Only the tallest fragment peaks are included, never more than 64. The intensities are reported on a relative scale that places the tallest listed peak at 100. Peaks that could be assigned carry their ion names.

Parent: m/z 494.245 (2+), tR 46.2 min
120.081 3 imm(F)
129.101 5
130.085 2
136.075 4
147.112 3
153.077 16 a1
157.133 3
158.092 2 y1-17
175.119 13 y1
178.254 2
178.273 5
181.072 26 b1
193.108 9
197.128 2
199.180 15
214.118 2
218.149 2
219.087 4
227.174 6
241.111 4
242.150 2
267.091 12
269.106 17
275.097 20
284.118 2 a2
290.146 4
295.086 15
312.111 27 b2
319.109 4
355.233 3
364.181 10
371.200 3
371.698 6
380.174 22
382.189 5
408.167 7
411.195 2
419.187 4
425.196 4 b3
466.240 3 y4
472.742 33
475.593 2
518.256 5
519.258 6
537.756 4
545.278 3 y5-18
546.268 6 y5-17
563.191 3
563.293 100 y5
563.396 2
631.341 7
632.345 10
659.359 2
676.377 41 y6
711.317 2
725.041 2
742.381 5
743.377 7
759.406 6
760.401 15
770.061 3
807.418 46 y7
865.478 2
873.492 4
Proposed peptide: [Carbamyl]-HMLPSGFR
Confidence: 85%
Competing matches: something unlisted - 15%
Molecular formula: C43H66N14O11S; Matched intensity: 48%; Cleavages seen: 5 of 7; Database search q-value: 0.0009; Neutral mass: 986.475 Da; Order not shown by the fragments: S5-F7

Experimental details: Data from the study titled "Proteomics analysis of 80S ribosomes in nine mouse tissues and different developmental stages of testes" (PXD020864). The sample was obtained from Mus musculus. Enzymatic digestion was performed using trypsin. MS2 spectra: HCD, acquired on Orbitrap Fusion Lumos.